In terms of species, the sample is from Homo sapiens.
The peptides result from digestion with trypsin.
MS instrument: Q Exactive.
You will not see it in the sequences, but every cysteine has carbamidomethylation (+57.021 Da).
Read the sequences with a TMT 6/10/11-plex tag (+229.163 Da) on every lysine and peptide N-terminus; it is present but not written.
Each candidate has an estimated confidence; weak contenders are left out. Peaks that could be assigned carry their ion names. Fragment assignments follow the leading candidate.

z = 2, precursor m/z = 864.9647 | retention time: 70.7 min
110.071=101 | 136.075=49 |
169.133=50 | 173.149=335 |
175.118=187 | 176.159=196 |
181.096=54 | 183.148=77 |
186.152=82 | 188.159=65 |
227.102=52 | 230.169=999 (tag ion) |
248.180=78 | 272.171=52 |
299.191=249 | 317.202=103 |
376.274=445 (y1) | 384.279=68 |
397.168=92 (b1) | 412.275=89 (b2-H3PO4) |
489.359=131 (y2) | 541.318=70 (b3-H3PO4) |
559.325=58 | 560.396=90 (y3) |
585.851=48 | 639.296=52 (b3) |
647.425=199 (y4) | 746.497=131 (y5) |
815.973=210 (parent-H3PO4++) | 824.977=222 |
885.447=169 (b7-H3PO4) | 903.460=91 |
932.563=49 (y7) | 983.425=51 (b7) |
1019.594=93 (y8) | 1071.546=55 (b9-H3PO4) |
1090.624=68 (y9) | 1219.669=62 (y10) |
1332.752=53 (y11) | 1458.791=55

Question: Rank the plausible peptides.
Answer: {"S(ph)IEASADVSALK": "99%"}

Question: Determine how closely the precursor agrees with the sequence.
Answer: The theoretical value, m/z 864.9629, yields a relative error of +2.1 ppm.

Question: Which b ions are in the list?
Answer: b1, b3 and b7.

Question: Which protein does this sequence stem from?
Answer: Protein AHNAK2 (AHNAK2, Q8IVF2), residues 2336 to 2347.